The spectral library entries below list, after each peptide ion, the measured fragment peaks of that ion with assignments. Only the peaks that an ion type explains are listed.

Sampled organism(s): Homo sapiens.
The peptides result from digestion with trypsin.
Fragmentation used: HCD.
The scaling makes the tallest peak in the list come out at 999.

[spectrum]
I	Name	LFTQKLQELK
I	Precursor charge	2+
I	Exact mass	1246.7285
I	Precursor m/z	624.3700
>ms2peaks
* Peak: 101.071 / 94 (Q immonium)
* Peak: 102.056 / 95 (E immonium)
* Peak: 120.081 / 956 (F immonium)
* Peak: 129.102 / 999 (y(1)-H2O)
* Peak: 130.087 / 241 (y(1)-NH3)
* Peak: 147.113 / 411 (y(1))
* Peak: 233.165 / 717 (a(2))
* Peak: 260.194 / 161 (y(2))
* Peak: 261.158 / 400 (b(2))
* Peak: 389.242 / 76 (y(3))
* Peak: 471.294 / 71 (TQKL internal)
* Peak: 485.291 / 70 (y(8)-H2O²⁺)
* Peak: 494.300 / 111 (y(8)²⁺)
* Peak: 517.300 / 200 (y(4))
* Peak: 567.823 / 76 (y(9)²⁺)
* Peak: 601.344 / 64 (b(5)-NH3)
* Peak: 630.386 / 104 (y(5))
* Peak: 758.475 / 240 (y(6))
* Peak: 869.519 / 97 (y(7)-NH3)
* Peak: 886.525 / 78 (y(7))
* Peak: 970.528 / 80 (b(8)-H2O)
* Peak: 987.573 / 288 (y(8))
* Peak: 988.563 / 237 (b(8))
Est. probability: 0.99

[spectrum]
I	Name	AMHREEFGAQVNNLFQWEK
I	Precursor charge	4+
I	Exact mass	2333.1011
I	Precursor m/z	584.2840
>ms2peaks
* Peak: 110.071 / 43 (H immonium)
* Peak: 120.081 / 337 (F immonium)
* Peak: 129.102 / 82 (y(1)-H2O)
* Peak: 130.086 / 65 (y(1)-NH3)
* Peak: 147.113 / 117 (y(1))
* Peak: 159.092 / 93 (W immonium)
* Peak: 175.090 / 86 (a(2))
* Peak: 214.118 / 42 (VN internal)
* Peak: 229.093 / 62 (NN internal)
* Peak: 258.145 / 104 (y(2)-H2O)
* Peak: 276.157 / 56 (y(2))
* Peak: 377.667 / 54 (b(6)²⁺)
* Peak: 451.203 / 94 (b(7)²⁺)
* Peak: 462.235 / 403 (y(3))
* Peak: 479.713 / 380 (b(8)²⁺)
* Peak: 495.562 / 56 (b(13)³⁺)
* Peak: 496.242 / 46 (b(4))
* Peak: 506.224 / 46 (b(9)-H2O²⁺)
* Peak: 515.232 / 608 (b(9)²⁺)
* Peak: 570.751 / 48 (b(10)-NH3²⁺)
* Peak: 572.283 / 139 (y(4)-H2O)
* Peak: 573.268 / 231 (y(4)-NH3)
* Peak: 579.262 / 964 (b(10)²⁺)
* Peak: 590.293 / 246 (y(4))
* Peak: 620.284 / 50 (b(11)-NH3²⁺)
* Peak: 628.795 / 216 (b(11)²⁺)
* Peak: 685.821 / 161 (b(12)²⁺)
* Peak: 734.326 / 153 (b(13)-NH3²⁺)
* Peak: 737.361 / 999 (y(5))
* Peak: 742.838 / 148 (b(13)²⁺)
* Peak: 754.331 / 182 (b(6))
* Peak: 799.383 / 63 (b(14)²⁺)
* Peak: 850.445 / 173 (y(6))
* Peak: 901.396 / 98 (b(7))
* Peak: 958.421 / 123 (b(8))
* Peak: 964.489 / 121 (y(7))
* Peak: 1001.463 / 82 (a(9))
* Peak: 1029.454 / 402 (b(9))
* Peak: 1061.502 / 46 (y(8)-NH3)
* Peak: 1157.519 / 162 (b(10))
Est. probability: 0.99

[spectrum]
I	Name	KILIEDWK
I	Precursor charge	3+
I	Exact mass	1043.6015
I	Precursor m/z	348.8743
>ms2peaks
* Peak: 129.103 / 487 (y(1)-H2O)
* Peak: 130.087 / 245 (y(1)-NH3)
* Peak: 147.113 / 436 (y(1))
* Peak: 159.092 / 535 (W immonium)
* Peak: 199.182 / 57 (IL-CO internal)
* Peak: 214.192 / 75 (a(2))
* Peak: 224.177 / 94 (b(2)-H2O)
* Peak: 225.160 / 93 (b(2)-NH3)
* Peak: 227.067 / 43 (ED-H2O internal)
* Peak: 227.176 / 52 (IL internal)
* Peak: 242.187 / 113 (b(2))
* Peak: 245.077 / 40 (ED internal)
* Peak: 274.119 / 145 (DW-CO internal)
* Peak: 302.116 / 49 (DW internal)
* Peak: 315.181 / 50 (y(2)-H2O)
* Peak: 316.166 / 159 (y(2)-NH3)
* Peak: 327.276 / 284 (a(3))
* Peak: 333.193 / 999 (y(2))
* Peak: 337.261 / 305 (b(3)-H2O)
* Peak: 338.241 / 173 (b(3)-NH3)
* Peak: 355.271 / 878 (b(3))
* Peak: 440.361 / 154 (a(4))
* Peak: 448.220 / 346 (y(3))
* Peak: 450.347 / 36 (b(4)-H2O)
* Peak: 451.332 / 34 (b(4)-NH3)
* Peak: 468.356 / 272 (b(4))
* Peak: 559.253 / 587 (y(4)-H2O)
* Peak: 577.263 / 470 (y(4))
* Peak: 690.347 / 41 (y(5))
Est. probability: 0.99

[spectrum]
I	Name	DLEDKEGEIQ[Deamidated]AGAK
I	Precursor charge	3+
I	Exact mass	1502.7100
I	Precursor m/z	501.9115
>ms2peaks
* Peak: 129.103 / 275 (y(1)-H2O)
* Peak: 130.087 / 62 (y(1)-NH3)
* Peak: 138.092 / 30 (y(3)²⁺)
* Peak: 147.113 / 91 (y(1))
* Peak: 201.124 / 999 (a(2))
* Peak: 215.140 / 27 (LE-CO internal)
* Peak: 218.151 / 38 (y(2))
* Peak: 229.119 / 97 (b(2))
* Peak: 243.134 / 23 (LE internal)
* Peak: 244.130 / 28 (DK internal)
* Peak: 258.146 / 16 (y(3)-NH3)
* Peak: 275.172 / 87 (y(3))
* Peak: 346.210 / 229 (y(4))
* Peak: 355.162 / 49 (EDK-H2O internal)
* Peak: 373.173 / 35 (EDK internal)
* Peak: 475.254 / 112 (y(5))
* Peak: 516.276 / 41 (y(10)²⁺)
* Peak: 573.787 / 31 (y(11)²⁺)
* Peak: 588.339 / 108 (y(6))
* Peak: 629.305 / 131 (y(12)-H2O²⁺)
* Peak: 638.311 / 26 (y(12)²⁺)
* Peak: 717.381 / 27 (y(7))
* Peak: 774.404 / 212 (y(8))
* Peak: 885.438 / 48 (y(9)-H2O)
* Peak: 903.448 / 137 (y(9))
* Peak: 916.389 / 23 (b(8))
Est. probability: 0.99